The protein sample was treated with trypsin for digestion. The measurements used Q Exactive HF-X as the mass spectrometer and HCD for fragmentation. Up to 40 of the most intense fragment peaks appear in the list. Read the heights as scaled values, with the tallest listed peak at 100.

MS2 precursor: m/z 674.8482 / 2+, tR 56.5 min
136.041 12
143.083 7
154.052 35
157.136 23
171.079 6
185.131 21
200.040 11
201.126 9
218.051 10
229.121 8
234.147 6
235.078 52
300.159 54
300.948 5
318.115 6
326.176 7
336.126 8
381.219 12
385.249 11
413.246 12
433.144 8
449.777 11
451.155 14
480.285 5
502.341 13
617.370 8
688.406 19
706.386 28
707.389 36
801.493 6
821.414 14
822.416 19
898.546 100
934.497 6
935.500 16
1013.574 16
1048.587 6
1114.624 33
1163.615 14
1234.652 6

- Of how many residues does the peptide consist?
  Peptide length = 12 residues.

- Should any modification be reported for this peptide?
  Yes - oxidation on M2.

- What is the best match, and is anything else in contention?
  SM(ox)TDPIADLLTR
ID confidence: confident, 99%

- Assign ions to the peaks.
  {"int(IA-CO)": 157.136, "b2-CH4SO": 171.079, "int(IA)": 185.131, "int(DL-CO)": 201.126, "int(DL)": 229.121, "b2": 235.078, "int(IAD)": 300.159, "b3-H2O": 318.115, "int(DPI)": 326.176, "b3": 336.126, "int(IADL)": 413.246, "b4-H2O": 433.144, "y8++": 449.777, "b4": 451.155, "y4": 502.341, "y5": 617.370, "y6": 688.406, "y7": 801.493, "y8": 898.546, "y9": 1013.574, "y10": 1114.624}

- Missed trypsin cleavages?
  Zero.